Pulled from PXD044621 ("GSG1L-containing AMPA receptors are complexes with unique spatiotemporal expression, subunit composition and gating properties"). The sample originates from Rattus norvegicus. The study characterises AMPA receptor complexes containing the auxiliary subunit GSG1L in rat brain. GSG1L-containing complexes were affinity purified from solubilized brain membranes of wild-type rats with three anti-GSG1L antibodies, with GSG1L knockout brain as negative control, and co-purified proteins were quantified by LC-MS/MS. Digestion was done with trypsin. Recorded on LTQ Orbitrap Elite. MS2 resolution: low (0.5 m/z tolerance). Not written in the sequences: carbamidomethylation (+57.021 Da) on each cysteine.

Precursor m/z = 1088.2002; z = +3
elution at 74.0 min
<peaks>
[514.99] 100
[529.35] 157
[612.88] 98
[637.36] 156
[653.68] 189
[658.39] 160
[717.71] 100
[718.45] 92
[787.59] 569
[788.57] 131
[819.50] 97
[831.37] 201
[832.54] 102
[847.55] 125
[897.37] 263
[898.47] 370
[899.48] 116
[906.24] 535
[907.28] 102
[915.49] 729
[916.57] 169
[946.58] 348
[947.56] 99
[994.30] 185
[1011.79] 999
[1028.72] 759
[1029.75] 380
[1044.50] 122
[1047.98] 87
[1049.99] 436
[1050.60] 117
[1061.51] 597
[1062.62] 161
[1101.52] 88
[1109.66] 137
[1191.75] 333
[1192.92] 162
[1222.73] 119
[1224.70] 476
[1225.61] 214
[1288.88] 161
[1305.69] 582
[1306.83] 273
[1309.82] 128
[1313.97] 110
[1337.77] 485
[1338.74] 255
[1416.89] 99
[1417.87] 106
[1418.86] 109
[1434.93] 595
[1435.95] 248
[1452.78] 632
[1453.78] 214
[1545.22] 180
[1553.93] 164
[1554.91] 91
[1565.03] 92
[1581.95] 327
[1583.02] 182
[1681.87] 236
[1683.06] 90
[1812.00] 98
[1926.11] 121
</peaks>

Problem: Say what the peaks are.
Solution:
mz,ion
529.35,y(4)
658.39,y(5)
787.59,y(6)
1028.72,y(8)
514.99,y(8)^2+
1191.75,y(9)
1305.69,y(10)
653.68,y(10)^2+
1434.93,y(11)
1581.95,y(12)
906.24,y(14)^2+
1926.11,y(15)
1101.52,y(17)^2+
1313.97,y(21)^2+
1049.99,y(25)^3+
637.36,b(5)
847.55,b(7)
946.58,b(8)
1061.51,b(9)
1224.70,b(10)
612.88,b(10)^2+
1337.77,b(11)
1452.78,b(12)
1553.93,b(13)
1681.87,b(14)
1545.22,b(25)^2+
1288.88,y(10)-NH3
1416.89,y(11)-H2O
1417.87,y(11)-NH3
819.50,a(7)
788.57,y(6) isotope
947.56,b(8) isotope
1029.75,y(8) isotope
1062.62,b(9) isotope
1192.92,y(9) isotope
1225.61,b(10) isotope
1306.83,y(10) isotope
1338.74,b(11) isotope
1418.86,y(11)-NH3 isotope
1435.95,y(11) isotope
1453.78,b(12) isotope
1554.91,b(13) isotope
1583.02,y(12) isotope
1683.06,b(14) isotope

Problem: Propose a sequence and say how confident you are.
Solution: {"DDSYRPIVDYIDTQFENYLQEELKIR": "99%"}

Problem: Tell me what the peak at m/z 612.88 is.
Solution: At m/z 612.88 the ion is b(10)^2+, which denotes the first 10 residues (DDSYRPIVDY), charge 2+.

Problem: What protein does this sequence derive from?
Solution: Septin-8 (Septin8, B0BNF1), residues 114 to 139.

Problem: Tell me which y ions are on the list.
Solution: y4, y5, y6, y8, y9, y10, y11, y12, y14, y15, y17, y21 and y25.

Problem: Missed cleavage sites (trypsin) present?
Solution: The sequence shows 1: after K24.